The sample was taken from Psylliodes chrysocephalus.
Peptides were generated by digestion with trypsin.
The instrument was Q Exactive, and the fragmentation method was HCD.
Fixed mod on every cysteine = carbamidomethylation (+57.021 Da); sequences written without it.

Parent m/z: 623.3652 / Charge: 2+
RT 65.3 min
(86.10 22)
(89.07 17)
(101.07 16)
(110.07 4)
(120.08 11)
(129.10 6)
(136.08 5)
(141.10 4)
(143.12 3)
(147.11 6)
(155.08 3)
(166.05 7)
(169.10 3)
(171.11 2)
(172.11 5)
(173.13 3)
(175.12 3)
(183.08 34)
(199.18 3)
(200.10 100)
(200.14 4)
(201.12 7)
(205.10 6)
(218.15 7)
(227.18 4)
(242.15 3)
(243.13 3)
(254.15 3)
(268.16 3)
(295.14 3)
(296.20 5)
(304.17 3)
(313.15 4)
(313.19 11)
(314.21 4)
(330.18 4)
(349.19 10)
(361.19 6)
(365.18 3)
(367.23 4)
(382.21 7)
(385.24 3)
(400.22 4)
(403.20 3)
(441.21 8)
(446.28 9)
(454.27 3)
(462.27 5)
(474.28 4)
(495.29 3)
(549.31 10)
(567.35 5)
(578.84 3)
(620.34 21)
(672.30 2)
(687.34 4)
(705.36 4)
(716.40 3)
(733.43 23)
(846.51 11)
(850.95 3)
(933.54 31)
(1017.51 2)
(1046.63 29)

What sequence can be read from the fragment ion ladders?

Neutral precursor mass: 1244.716 Da, from m/z 623.3652 at charge 2+.

y fragments, read from the C-terminus, starting with one water and one proton (19.018):
y1 147.11: +128.09 = K
y2 218.15: +71.04 = A
y3 349.19: +131.04 = M
y4 462.27: +113.08 = L/I
y5 549.31: +87.04 = S
y6 620.34: +71.03 = A
y7 733.43: +113.09 = L/I
y8 846.51: +113.08 = L/I
y9 933.54: +87.03 = S
y10 1046.63: +113.09 = L/I
Beyond the last y ion, up to the whole peptide (MH+): 199.09 = a gap (could be A + Q, in either order)

b series, read from the N-terminus, beginning at a proton (1.007):
b2 200.10: +199.09 = a gap (could be A + Q, in either order)
b3 313.19: +113.09 = L/I
b4 400.22: +87.03 = S

Partial sequence: [199.09 Da]LSLLASLMAK. L = Leu or Ile.

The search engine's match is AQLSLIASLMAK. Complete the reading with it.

Gap 199.09 -> AQ (199.096)
Its calculated mass is 1244.716 Da, and the precursor gives 1244.716.

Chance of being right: 99%
Fragment annotation:
86.10: immonium L/I
101.07: immonium Q
129.10: y1-H2O
147.11: y1
172.11: a2
183.08: b2-NH3
199.18: int LI-CO
200.10: b2
200.14: y2-H2O
201.12: y2-NH3
218.15: y2
227.18: int LI
242.15: int QL
296.20: int LSL-H2O
313.19: b3
314.21: int LSL
349.19: y3
382.21: b4-H2O
385.24: int SLIA
400.22: b4
403.20: int ASLM
462.27: y4
495.29: b5-H2O
549.31: y5
578.84: y11-H2O 2+
620.34: y6
716.40: y7-NH3
733.43: y7
846.51: y8
933.54: y9
1046.63: y10